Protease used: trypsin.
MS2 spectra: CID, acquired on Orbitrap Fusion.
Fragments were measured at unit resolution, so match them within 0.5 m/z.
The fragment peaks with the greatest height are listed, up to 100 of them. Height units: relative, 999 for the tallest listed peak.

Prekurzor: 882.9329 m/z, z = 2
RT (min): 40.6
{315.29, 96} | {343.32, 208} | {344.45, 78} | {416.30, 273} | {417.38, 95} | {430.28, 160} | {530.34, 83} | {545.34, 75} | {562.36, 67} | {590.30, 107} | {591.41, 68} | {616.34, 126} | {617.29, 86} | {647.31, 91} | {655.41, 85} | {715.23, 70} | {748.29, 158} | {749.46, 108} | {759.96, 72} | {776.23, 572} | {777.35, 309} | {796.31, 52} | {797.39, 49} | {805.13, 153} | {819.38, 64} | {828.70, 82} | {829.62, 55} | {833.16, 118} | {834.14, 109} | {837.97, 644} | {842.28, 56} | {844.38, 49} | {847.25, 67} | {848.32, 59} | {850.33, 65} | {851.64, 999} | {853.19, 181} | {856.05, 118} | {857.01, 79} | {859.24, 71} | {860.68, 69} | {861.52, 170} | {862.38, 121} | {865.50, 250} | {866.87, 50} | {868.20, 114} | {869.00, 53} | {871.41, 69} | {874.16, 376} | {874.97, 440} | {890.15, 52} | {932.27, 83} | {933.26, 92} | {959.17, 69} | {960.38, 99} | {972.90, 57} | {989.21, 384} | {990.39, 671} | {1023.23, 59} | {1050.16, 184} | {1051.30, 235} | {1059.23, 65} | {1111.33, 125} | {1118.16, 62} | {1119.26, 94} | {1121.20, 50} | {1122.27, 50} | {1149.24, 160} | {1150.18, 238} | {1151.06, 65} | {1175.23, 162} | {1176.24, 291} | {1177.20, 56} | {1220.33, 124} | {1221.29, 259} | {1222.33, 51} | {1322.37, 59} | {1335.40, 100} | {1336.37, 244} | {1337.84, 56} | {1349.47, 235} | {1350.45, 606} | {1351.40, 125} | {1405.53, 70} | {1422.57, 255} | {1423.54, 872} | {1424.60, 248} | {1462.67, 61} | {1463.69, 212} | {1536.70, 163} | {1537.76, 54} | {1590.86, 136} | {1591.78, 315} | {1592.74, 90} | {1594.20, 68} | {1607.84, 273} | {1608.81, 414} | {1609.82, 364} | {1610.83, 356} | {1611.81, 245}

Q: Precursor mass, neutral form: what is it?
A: Applying (m/z − 1.00728) × 2 yields 1763.851 Da.

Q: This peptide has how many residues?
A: 14 amino acid residues.

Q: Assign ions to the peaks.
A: 416.30 y3; 545.34 y4; 616.34 y5; 715.23 y6; 932.27 y8; 989.21 y9; 1175.23 y11; 1335.40 y12; 1422.57 y13; 343.32 b1; 430.28 b2; 590.30 b3; 647.31 b4; 776.23 b5; 833.16 b6; 890.15 b7; 1050.16 b8; 1149.24 b9; 1220.33 b10; 1349.47 b11; 1462.67 b12; 1405.53 y13-NH3; 315.29 a1; 562.36 a3; 748.29 a5; 805.13 a6; 874.16 prec-H2O 2+; 417.38 y3 iso1; 777.35 b5 iso1

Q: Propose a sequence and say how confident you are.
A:
#1 (+229.16)-LSC(+57.02)GEGGC(+57.02)VAELQR: 99%